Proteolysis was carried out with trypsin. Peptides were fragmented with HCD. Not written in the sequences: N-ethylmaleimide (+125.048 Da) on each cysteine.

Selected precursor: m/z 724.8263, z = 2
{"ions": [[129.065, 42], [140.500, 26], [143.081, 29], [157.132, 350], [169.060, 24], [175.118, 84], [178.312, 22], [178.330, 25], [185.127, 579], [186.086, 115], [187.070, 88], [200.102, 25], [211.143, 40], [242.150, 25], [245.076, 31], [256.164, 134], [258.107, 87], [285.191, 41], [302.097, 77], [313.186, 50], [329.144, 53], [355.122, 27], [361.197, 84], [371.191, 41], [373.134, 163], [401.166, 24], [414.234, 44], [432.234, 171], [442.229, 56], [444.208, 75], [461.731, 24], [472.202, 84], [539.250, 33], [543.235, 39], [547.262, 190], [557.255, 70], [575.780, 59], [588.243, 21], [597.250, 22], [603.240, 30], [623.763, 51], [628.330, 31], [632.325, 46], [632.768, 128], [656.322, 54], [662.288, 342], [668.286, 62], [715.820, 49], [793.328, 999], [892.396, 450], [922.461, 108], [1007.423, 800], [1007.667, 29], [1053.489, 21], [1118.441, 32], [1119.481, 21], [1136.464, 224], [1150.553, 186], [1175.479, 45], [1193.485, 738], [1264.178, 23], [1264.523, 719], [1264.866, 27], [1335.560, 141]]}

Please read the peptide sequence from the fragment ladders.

The precursor is at m/z 724.8263, its charge is 2+, and its neutral mass is 1447.638 Da.

y ladder, read from the C-terminal end, beginning with water plus a proton (19.018):
y1 175.118: +156.100 = R
y2 361.197: +186.079 = W
y3 432.234: +71.037 = A
y4 547.262: +115.028 = D
y5 662.288: +115.026 = D
y6 793.328: +131.040 = M
y7 892.396: +99.068 = V
y8 1007.423: +115.027 = D
y9 1136.464: +129.041 = E
y10 1193.485: +57.021 = G
y11 1264.523: +71.038 = A
y12 1335.560: +71.037 = A
From the final y ion to the whole peptide (MH+): 113.09 = L/I

In the b series, reading runs from the N-terminus and begins at a proton (1.007):
b2 185.127: +184.120 = perhaps A + L/I (order unknown)
b3 256.164: +71.037 = A
b4 313.186: +57.022 = G
b5 442.229: +129.043 = E
b6 557.255: +115.026 = D
b7 656.322: +99.067 = V

It matches LAAGEDVMDDAWR, which is 1447.640 Da by calculation. These steps cannot tell L from I.

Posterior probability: 99%
Peak identities: 175.118 = y1; 361.197 = y2; 432.234 = y3; 547.262 = y4; 662.288 = y5; 793.328 = y6; 892.396 = y7; 1007.423 = y8; 1136.464 = y9; 1193.485 = y10; 597.250 = y10++; 1264.523 = y11; 632.768 = y11++; 1335.560 = y12; 668.286 = y12++; 185.127 = b2; 256.164 = b3; 313.186 = b4; 442.229 = b5; 557.255 = b6; 656.322 = b7; 1175.479 = y10-H2O; 588.243 = y10-H2O++; 623.763 = y11-H2O++; 539.250 = b6-H2O; 157.132 = a2; 285.191 = a4; 414.234 = a5; 628.330 = a7; 715.820 = p-H2O++; 129.065 = internal AG; 143.081 = internal AA; 169.060 = internal GE-H2O; 187.070 = internal GE; 200.102 = internal AAG; 245.076 = internal ED; 258.107 = internal AGE; 302.097 = internal GED; 329.144 = internal AAGE; 373.134 = internal AGED; 401.166 = internal GEDV